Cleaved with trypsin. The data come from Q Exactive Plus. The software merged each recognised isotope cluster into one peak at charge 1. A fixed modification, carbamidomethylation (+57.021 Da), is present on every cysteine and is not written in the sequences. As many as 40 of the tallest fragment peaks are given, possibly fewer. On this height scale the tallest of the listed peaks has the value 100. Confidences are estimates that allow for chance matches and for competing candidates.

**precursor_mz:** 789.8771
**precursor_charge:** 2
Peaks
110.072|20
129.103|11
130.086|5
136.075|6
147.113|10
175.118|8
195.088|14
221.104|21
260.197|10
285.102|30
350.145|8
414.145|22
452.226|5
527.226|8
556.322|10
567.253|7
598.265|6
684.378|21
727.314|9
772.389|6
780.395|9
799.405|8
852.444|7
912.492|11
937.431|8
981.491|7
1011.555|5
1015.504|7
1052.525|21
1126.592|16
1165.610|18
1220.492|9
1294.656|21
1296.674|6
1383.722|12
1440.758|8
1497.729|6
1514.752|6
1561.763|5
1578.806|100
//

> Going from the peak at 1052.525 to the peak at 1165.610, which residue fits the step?
The gap equals 113.085 and corresponds to leucine or isoleucine (L/I), which has a residue mass of 113.084.

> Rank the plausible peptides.
M[Oxidation]HELAETNYDVIK - 98%

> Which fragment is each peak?
y1 +K at 147.113 | y2 +I at 260.197 | y7 at 852.444 | y8 +E at 981.491 | y9 +A at 1052.525 | y10 +L at 1165.610 | y11 +E at 1294.656 | b2 +M[Oxidation]H at 285.102 | b3 +E at 414.145 | b4 +L at 527.226 | b5 +A at 598.265 | b6 +E at 727.314 | b10 at 1220.492 | y1-H2O at 129.103 | y1-NH3 at 130.086 | b2-CH4SO at 221.104 | b3-CH4SO at 350.145 | imm(H) at 110.072 | imm(Y) at 136.075

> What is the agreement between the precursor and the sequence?
The theoretical value, m/z 789.8771, yields a relative error of +0.1 ppm.

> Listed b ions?
b2, b3, b4, b5, b6 and b10.

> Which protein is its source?
Threonine--tRNA ligase (thrS, A0AB37VCB6), residues 124 to 136 (not unique: other genes encoding it, 1).